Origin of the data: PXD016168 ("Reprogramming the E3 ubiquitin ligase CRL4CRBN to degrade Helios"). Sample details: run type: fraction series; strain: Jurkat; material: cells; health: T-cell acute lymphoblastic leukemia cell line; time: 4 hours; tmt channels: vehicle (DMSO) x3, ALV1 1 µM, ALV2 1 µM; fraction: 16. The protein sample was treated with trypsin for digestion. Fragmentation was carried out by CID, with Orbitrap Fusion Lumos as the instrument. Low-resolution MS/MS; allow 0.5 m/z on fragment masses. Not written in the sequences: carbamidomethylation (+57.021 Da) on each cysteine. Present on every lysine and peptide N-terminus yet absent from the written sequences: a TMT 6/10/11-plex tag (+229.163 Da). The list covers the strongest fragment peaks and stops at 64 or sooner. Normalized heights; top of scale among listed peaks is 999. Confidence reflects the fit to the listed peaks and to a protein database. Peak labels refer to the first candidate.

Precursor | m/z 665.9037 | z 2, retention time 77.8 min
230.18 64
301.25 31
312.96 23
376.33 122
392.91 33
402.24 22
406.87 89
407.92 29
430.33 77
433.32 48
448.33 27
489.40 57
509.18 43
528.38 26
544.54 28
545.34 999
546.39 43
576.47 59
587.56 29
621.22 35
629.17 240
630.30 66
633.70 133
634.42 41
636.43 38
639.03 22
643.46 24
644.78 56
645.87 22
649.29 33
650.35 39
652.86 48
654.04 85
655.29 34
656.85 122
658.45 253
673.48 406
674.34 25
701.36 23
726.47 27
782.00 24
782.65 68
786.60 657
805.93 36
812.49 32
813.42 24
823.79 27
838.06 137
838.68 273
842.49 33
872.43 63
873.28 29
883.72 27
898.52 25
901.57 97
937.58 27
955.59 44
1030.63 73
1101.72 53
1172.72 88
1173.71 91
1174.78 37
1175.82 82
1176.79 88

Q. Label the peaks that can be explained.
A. 376.33 y1, 489.40 y2, 576.47 y3, 673.48 y4, 786.60 y5, 901.57 y6, 1030.63 y7, 301.25 b1, 430.33 b2, 545.34 b3, 658.45 b4, 842.49 b6, 955.59 b7, 937.58 b7-18, 402.24 a2, 656.85 parent-18^2, 546.39 b3 M+1, 674.34 y4 M+1

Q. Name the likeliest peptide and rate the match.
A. AEDIPSLK
Certainty: 99%
Close rivals: none